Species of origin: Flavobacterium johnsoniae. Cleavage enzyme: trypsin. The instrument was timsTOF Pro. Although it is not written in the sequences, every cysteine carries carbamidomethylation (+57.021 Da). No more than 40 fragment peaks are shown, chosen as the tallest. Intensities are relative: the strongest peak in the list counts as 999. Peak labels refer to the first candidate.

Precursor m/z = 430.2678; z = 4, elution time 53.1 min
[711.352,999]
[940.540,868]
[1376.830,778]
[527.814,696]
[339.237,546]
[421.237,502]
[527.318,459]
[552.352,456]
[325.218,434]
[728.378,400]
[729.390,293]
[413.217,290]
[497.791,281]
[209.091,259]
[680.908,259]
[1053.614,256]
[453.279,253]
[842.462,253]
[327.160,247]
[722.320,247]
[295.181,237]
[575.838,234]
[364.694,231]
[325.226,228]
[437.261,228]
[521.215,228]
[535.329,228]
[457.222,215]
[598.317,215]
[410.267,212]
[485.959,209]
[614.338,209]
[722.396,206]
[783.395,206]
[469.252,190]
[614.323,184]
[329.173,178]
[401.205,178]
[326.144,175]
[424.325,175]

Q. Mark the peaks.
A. 711.352: y6-NH3+, 940.540: y8+, 1376.830: y12+, 421.237: y7++, 527.318: y9++, 552.352: b5+, 728.378: y6+, 1053.614: y9+, 364.694: y6++, 535.329: b5-NH3+, 614.338: y5+

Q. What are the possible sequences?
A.
1. VNKPIILVLNEGRPR	99%